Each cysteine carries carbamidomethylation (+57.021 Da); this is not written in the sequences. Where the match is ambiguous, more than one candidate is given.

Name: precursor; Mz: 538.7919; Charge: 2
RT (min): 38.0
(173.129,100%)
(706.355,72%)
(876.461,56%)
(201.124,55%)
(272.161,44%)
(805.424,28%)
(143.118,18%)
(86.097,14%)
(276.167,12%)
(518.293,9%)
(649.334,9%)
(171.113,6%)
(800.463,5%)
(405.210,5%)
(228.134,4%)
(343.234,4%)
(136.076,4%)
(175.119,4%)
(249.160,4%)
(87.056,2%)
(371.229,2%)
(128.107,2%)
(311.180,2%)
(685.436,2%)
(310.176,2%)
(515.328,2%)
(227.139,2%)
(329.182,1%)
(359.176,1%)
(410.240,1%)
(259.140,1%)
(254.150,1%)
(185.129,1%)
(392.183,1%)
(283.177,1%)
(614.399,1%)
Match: SIAVGMIETR
Match confidence: 99%
Modified residues: none
Formula: C45H81N13O15S
Calculated mass: 1075.5696 Da
Intensity explained: 93%
Backbone bonds with an ion: 8 of 9
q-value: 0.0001
Source protein: Carboxysome shell protein CcmK2 (ccmK2, P72761)
Taxon: Synechocystis sp.
Order not shown by the fragments: S1-I2
Assignments: {"86.10": "immonium L/I", "143.12": "internal-AV-CO", "171.11": "internal-AV", "173.13": "a2", "175.12": "y1", "185.13": "internal-IA", "201.12": "b2", "228.13": "internal-AVG", "254.15": "b3-H2O", "259.14": "y2-NH3", "272.16": "b3", "276.17": "y2", "343.23": "a4", "359.18": "internal-AVGM", "371.23": "b4", "405.21": "y3", "410.24": "b5-H2O", "518.29": "y4", "649.33": "y5", "706.36": "y6", "805.42": "y7", "876.46": "y8"}

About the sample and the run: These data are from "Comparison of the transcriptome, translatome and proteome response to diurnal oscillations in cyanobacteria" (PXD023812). Sample organism: Synechocystis sp. PCC 6803 substr. GT-I. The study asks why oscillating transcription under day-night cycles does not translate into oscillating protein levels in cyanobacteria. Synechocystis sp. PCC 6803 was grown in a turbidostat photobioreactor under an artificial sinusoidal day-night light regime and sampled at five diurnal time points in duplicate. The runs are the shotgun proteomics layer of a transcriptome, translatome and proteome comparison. Sample conditions: strain: PCC 6803 substrain GT-I; material: cells; medium: BG-11; setting: turbidostat photobioreactor, artificial day-night light regime, 7% CO2. Digestion enzyme: trypsin. Instrument = Q Exactive HF; fragmentation = HCD.